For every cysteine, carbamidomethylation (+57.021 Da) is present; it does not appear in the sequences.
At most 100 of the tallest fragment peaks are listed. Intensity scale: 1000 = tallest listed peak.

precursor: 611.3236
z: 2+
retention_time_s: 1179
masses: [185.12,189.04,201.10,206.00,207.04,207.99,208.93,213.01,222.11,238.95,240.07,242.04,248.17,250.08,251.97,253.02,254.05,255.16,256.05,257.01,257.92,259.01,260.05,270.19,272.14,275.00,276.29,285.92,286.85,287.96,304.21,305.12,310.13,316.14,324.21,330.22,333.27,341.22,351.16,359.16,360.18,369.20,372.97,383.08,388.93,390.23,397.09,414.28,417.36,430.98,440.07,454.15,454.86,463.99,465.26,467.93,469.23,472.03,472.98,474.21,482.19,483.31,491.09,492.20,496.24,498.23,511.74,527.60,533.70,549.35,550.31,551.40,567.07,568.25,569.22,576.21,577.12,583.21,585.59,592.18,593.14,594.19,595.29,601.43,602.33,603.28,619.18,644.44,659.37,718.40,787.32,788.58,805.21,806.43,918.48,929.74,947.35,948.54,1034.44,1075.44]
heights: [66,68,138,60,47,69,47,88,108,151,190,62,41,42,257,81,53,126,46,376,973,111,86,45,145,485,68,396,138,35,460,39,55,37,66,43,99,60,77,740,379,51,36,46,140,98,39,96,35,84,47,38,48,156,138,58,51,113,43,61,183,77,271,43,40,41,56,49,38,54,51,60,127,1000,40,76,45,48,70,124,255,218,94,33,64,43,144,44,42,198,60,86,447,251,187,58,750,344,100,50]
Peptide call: STDISVKTDQK - 99%
Modified residues: none | Elemental formula: C50H88N14O21 | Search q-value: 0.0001 | Observed mass: 1220.633 Da
Identified fragments:
b(2) 189.04
y(2)-H2O 257.01
y(2) 275.00
b(3)-H2O 285.92
b(3) 304.21
a(4) 388.93
y(3) 390.23
y(4) 491.09
y(4) M+1 492.20
y(10)++ 568.25
y(5) 619.18
y(6) 718.40
y(7)-H2O 787.32
y(7) 805.21
y(8) 918.48
b(9) 947.35
b(9) M+1 948.54
b(10) 1075.44

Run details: The sample is from Escherichia coli. The proteins had been digested by trypsin. Note that the data were acquired on LTQ Orbitrap Elite with CID fragmentation. The fragment scans are low resolution (about ±0.5 m/z).